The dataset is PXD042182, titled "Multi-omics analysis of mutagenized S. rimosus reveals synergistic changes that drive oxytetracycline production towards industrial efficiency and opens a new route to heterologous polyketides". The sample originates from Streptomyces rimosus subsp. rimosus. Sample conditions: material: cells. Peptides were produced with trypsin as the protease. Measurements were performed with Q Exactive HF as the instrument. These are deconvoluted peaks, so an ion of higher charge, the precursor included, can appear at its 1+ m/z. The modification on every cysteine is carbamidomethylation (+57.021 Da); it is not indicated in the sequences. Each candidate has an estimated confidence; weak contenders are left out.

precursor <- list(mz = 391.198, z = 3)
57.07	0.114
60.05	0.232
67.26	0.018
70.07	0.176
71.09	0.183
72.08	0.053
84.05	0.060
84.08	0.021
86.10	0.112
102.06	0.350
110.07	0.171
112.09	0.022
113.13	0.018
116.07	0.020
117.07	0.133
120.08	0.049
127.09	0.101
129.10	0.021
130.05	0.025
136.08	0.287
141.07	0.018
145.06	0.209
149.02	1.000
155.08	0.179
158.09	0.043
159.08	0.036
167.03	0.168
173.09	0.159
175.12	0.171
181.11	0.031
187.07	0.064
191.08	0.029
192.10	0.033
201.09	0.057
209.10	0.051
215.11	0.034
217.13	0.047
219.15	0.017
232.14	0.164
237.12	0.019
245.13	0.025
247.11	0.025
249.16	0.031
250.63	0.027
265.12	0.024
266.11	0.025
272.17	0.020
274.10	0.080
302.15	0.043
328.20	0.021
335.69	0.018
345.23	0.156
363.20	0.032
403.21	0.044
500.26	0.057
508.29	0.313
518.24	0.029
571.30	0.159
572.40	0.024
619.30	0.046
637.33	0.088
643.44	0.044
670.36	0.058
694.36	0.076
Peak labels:
m/z 175.12: y1 +R
m/z 363.20: y3 +ST
m/z 500.26: y4 +H
m/z 250.63: y4++
m/z 571.30: y5 +A
m/z 670.36: y6 +V
m/z 335.69: y6++
m/z 201.09: b2 +AE
m/z 158.09: y1-NH3
m/z 173.09: a2
m/z 60.05: Imm-S
m/z 70.07: Imm-P
m/z 72.08: Imm-V
m/z 84.05: Imm-E-H2O
m/z 102.06: Imm-E
m/z 110.07: Imm-H
m/z 112.09: Imm-R-NH3
m/z 120.08: Imm-F
Likeliest peptide: AEGPFVAHSTR (0.99)
Modifications: none | Explained intensity: 31% | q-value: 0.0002 | From protein: Methyltransferase type 11 domain-containing protein (SRIMR7_18250, A0ABY3Z2W7) | Residues whose order the peaks leave open: A1-E2, G3-F5, S9-T10